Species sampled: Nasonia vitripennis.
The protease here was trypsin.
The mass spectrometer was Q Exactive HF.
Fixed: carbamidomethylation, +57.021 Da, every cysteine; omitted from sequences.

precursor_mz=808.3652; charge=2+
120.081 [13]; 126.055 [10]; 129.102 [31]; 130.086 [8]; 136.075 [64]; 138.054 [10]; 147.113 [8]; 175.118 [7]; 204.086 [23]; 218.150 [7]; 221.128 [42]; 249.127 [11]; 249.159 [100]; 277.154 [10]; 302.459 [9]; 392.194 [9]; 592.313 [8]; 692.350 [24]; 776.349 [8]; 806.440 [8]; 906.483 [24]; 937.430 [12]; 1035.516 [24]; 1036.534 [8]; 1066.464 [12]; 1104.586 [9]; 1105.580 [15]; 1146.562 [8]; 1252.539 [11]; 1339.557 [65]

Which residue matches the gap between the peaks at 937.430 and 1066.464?
Spacing 129.034 -> glutamate (E), residue mass 129.043.

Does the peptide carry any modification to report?
Negative.

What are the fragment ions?
129.10 = y1-18 | 130.09 = y1-17 | 136.08 = imm. Y | 147.11 = y1 | 249.16 = a2 | 277.15 = b2 | 392.19 = y3 | 592.31 = y5 | 937.43 = y8 | 1066.46 = y9 | 1252.54 = y11 | 1339.56 = y12

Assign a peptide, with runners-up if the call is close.
YISGEESEESIMNK
Estimated probability: 0.99

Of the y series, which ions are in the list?
y1, y3, y5, y8, y9, y11 and y12.

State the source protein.
EF-hand domain-containing protein (100116214, A0A7M7T7J1), residues 194 to 207.

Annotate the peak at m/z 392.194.
The ion y3 accounts for m/z 392.194: the last 3 residues (MNK), charge 1+.

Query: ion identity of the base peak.
m/z: 249.159 | Ion: a2 | Description: the first 2 residues (YI), charge 1+, minus CO